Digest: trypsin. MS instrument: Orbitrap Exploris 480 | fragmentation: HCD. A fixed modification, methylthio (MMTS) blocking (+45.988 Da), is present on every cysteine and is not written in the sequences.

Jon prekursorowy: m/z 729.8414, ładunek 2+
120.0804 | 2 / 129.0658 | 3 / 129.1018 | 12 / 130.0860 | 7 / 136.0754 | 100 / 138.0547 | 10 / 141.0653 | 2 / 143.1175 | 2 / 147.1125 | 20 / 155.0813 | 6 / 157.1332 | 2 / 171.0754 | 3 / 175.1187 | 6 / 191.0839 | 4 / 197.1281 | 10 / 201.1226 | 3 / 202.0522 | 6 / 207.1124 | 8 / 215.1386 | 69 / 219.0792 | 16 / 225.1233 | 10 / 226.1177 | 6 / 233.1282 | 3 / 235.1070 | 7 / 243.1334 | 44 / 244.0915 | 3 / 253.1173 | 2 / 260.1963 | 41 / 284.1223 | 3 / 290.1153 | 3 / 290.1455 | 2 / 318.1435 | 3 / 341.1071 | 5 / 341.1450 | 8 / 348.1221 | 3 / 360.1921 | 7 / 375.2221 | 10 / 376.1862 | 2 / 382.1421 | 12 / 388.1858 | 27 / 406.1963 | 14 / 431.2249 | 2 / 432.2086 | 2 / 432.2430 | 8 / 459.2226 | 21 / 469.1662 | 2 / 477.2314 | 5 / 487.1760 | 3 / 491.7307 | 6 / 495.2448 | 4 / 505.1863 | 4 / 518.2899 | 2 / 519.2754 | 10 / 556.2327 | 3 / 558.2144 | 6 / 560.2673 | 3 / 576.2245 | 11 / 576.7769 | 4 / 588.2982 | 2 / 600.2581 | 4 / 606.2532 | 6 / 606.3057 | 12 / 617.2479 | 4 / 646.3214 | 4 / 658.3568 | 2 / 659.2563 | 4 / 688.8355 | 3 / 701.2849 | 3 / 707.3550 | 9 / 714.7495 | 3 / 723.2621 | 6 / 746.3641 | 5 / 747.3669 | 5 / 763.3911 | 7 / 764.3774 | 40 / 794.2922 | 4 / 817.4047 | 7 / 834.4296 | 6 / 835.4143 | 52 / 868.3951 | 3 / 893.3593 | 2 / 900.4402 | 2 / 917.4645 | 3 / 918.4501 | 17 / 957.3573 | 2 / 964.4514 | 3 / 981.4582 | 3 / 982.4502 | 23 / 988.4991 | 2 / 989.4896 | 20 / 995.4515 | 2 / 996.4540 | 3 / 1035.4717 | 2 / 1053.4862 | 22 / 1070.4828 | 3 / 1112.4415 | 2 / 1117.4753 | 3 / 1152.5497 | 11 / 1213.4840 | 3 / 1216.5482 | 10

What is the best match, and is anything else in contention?
ELYAM[Oxidation]AGTSSGN[Deamidated]LK (prob. 0.99)

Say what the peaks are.
y1 at 147.11, y2 at 260.20, y3 at 375.22, y4 at 432.24, y5 at 519.28, y6 at 606.31, y7 at 707.36, y8 at 764.38, y9 at 835.41, y10 at 982.45, y10++ at 491.73, y11 at 1053.49, y12 at 1216.55, b2 at 243.13, b3 at 406.20, b4 at 477.23, y1-H2O at 129.10, y1-NH3 at 130.09, y6-H2O at 588.30, y8-H2O at 746.36, y9-H2O at 817.40, y10-CH4SO at 918.45, y11-CH4SO at 989.49, y11-H2O at 1035.47, y12-CH4SO at 1152.55, b2-H2O at 225.12, b3-H2O at 388.19, b4-H2O at 459.22, b5-CH4SO at 560.27, b5-H2O at 606.25, a2 at 215.14, int. AG at 129.07, int. AM[Oxidation]-CO at 191.08, int. YA-CO at 207.11, int. AM[Oxidation] at 219.08, int. YA at 235.11, int. AM[Oxidation]A at 290.12, int. YAM[Oxidation] at 382.14, imm Y at 136.08